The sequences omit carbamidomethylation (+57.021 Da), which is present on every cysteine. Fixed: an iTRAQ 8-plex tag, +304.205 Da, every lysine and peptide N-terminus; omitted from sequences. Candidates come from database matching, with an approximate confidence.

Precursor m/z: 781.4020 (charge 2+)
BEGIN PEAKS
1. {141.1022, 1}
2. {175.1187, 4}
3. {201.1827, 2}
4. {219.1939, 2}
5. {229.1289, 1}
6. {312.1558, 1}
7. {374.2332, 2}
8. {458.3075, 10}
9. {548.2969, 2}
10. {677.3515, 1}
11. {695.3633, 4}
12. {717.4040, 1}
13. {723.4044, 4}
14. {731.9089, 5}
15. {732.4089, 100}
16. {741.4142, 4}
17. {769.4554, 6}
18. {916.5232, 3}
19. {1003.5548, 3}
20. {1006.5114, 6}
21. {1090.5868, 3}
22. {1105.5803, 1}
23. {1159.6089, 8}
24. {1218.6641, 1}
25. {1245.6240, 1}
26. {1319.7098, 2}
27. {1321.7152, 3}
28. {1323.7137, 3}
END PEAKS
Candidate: S(ph)SSFPVDVLAR
Match probability: 95%
Modified residues: phosphorylation on S1
Error: +2.5 ppm
Intensity explained: 78%
Cleavages seen: 6 of 10
Neutral mass: 1560.789 Da
Stretches of unproven order: P5-D7, V8-A10
Peaks accounted for:
| m/z | ion |
|---|---|
| 175.1187 | y1 |
| 229.1289 | y2-NH3 |
| 312.1558 | internal PVD |
| 458.3075 | y4 |
| 548.2969 | b3-H3PO4 |
| 695.3633 | b4-H3PO4 |
| 732.4089 | precursor-H3PO4 2+ |
| 769.4554 | y7 |
| 916.5232 | y8 |
| 1003.5548 | y9 |
| 1006.5114 | b7-H3PO4 |
| 1090.5868 | y10 |
| 1105.5803 | b8-H3PO4 |
| 1218.6641 | b9-H3PO4 |

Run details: Taxonomy: Phaeodactylum tricornutum. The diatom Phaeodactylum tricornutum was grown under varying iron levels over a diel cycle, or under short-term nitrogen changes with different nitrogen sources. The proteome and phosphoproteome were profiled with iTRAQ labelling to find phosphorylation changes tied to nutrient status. Recorded for this sample: material: cells; fraction: fraction 1. MS/MS acquired on LTQ Orbitrap Velos.